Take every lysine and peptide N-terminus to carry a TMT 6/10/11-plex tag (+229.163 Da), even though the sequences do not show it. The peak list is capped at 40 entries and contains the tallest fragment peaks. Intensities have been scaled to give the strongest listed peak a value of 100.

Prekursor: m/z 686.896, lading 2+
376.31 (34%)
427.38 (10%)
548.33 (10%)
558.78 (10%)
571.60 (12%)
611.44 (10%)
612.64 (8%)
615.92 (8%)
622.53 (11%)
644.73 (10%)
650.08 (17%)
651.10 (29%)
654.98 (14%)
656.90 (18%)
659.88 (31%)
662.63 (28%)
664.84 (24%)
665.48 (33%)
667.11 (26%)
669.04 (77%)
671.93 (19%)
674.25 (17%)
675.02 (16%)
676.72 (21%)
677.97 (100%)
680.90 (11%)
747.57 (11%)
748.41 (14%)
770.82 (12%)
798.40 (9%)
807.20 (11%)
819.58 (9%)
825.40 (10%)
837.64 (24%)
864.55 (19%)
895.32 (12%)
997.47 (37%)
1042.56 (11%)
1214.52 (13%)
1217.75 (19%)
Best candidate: TFSLFGDK (prob. 98%)
Mods: only the fixed ones | Monoisotopic mass: 1371.7804 Da | Intensity explained: 26% | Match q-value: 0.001 | Observed mass: 1371.777 Da | Order not shown by the fragments: S3-F5, G6-D7
Annotation: 376.31 y1+, 548.33 y3+, 895.32 y6+, 1042.56 y7+, 825.40 b5+, 997.47 b7+, 677.97 prec-H2O++

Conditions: The protease used was trypsin. Run on Orbitrap Fusion Lumos, fragmented with CID. Fragment tolerance: 0.5 m/z.